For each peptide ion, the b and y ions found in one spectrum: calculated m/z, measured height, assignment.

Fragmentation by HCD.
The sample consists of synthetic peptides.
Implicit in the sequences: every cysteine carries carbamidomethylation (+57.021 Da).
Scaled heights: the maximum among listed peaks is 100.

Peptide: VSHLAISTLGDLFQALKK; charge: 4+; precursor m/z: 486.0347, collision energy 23
147.113	2	y1
187.108	1	b2
254.648	4	b5^2+
275.208	2	y2
294.197	1	y5^2+
311.190	5	b6^2+
324.167	2	b3
354.706	6	b7^2+
367.732	1	y6^2+
378.229	8	y10^3+
388.292	1	y3
405.229	3	b8^2+
411.912	9	y11^3+
424.274	6	y7^2+
437.251	4	b4
440.922	9	y12^3+
459.329	4	y4
461.771	1	b9^2+
478.617	3	y13^3+
481.787	22	y8^2+
490.282	2	b10^2+
502.296	1	y14^3+
508.288	40	b5
510.298	100	y9^2+
547.796	1	b11^2+
566.840	68	y10^2+
585.677	1	y16^3+
587.388	4	y5
614.688	18	y17^3+
617.364	53	y11^2+
621.372	21	b6
660.880	81	y12^2+
708.404	6	b7
717.422	6	y13^2+
734.456	3	y6
752.940	1	y14^2+
809.452	8	b8
847.540	1	y7
962.567	1	y8
1019.588	3	y9
1094.584	1	b11
1132.672	1	y10

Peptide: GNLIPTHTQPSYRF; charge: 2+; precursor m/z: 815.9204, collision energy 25
172.072	13	b2
285.156	86	b3
367.203	2	b7^2+
398.240	22	b4
518.254	5	y8^2+
617.304	87	y10^2+
669.336	17	y5
673.846	11	y11^2+
730.388	3	y12^2+
733.381	7	b13^2+
733.399	7	b7
797.394	9	y6
898.442	7	y7
962.505	5	b9
1035.501	5	y8
1136.548	4	y9
1233.601	100	y10

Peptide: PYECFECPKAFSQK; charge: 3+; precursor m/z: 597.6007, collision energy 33
147.113	95	y1
261.123	67	b2
275.171	12	y2
362.203	30	y3
390.166	33	b3
403.232	12	y7^2+
483.247	21	y8^2+
509.272	31	y4
547.769	19	y9^2+
550.197	30	b4
580.309	58	y5
621.303	23	y10^2+
697.265	16	b5
701.318	83	y11^2+
765.839	54	y12^2+
805.457	100	y7
826.308	20	b6
847.371	48	y13^2+
965.487	44	y8
986.338	12	b7
1094.530	28	y9
1241.598	23	y10
1401.629	12	y11

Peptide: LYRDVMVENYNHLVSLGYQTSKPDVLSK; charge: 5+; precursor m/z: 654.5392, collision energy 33
147.113	38	y1
234.145	53	y2
274.645	11	b4^2+
277.155	6	b2
324.179	5	b5^2+
347.229	13	y3
389.699	6	b6^2+
433.256	5	b3
437.256	4	y8^2+
439.234	3	b7^2+
446.297	17	y4
479.265	3	y13^3+
487.779	13	y9^2+
541.298	4	y15^3+
548.283	37	b4
551.809	5	y10^2+
561.324	4	y5
624.679	6	y17^3+
633.340	9	y11^2+
647.351	74	b5
658.377	50	y6
661.851	21	y12^2+
717.048	7	y19^3+
718.393	16	y13^2+
755.062	14	y20^3+
761.909	20	y14^2+
767.859	6	b12^2+
778.392	100	b6
786.472	9	y7
798.076	22	y21^3+
811.443	19	y15^2+
824.401	8	b13^2+
831.099	9	y22^3+
867.985	14	y16^2+
873.504	18	y8
877.460	24	b7
936.515	9	y17^2+
974.552	26	y9